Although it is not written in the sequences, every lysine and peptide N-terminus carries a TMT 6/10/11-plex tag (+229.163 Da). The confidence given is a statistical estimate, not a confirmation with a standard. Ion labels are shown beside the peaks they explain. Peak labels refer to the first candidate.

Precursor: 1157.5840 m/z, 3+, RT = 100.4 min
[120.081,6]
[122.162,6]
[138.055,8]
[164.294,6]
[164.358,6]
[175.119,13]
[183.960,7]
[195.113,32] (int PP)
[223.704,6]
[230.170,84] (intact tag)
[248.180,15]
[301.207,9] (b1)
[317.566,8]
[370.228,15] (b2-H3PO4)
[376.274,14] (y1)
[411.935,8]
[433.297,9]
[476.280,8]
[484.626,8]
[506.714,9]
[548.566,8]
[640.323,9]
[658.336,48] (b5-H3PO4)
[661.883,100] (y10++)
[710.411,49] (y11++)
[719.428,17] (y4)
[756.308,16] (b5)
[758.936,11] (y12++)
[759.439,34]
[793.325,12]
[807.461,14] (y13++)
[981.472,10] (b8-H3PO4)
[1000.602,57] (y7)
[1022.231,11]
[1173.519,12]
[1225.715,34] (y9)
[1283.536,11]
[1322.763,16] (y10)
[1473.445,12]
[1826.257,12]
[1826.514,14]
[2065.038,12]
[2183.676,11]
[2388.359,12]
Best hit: AS(ph)SSNPPEPESSSPPPPPPPPQPLASQQK
Conf.: 65%
Close rivals: ASSS(ph)NPPEPESSSPPPPPPPPQPLASQQK - 15%; ASS(ph)SNPPEPESSSPPPPPPPPQPLASQQK - 10%
Same sequence; the site is what is uncertain.
Protein: Peptidyl-prolyl cis-trans isomerase FKBP17-2, chloroplastic (FKBP17-2, Q9LDY5) | Position in protein: 29-57 | Taxon: Arabidopsis thaliana

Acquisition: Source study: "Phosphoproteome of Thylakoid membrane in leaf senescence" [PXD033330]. The sample derives from Arabidopsis thaliana. Sample details: material: leaf thylakoid membrane; extract: phosphopeptides (Fe3+-NTA IMAC enrichment); fraction: 03. enzyme=trypsin. The mass spectrometer was Q Exactive.